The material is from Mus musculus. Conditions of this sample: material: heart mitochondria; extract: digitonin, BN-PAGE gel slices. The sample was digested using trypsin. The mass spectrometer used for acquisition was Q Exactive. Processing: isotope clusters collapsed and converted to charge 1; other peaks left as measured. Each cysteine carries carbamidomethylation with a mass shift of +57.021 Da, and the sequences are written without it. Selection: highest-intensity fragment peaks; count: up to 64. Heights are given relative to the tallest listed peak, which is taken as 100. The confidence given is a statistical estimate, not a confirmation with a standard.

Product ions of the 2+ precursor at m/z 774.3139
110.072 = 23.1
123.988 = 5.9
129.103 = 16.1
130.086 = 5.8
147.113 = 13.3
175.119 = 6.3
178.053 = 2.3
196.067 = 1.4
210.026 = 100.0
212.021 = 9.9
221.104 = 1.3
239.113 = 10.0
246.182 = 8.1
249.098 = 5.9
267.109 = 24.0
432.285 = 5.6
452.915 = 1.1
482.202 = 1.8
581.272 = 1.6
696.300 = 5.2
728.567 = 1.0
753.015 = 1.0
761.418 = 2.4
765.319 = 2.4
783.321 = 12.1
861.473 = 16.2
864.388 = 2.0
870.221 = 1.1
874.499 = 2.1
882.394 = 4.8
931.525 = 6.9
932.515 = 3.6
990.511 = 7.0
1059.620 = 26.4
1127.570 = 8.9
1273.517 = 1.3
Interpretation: GPGAPCQDVDECSR [0.60] / anything else [0.40]
Labelled peaks: 783.321 b(8); 175.119 y(1); 882.394 b(9); 765.319 y(6)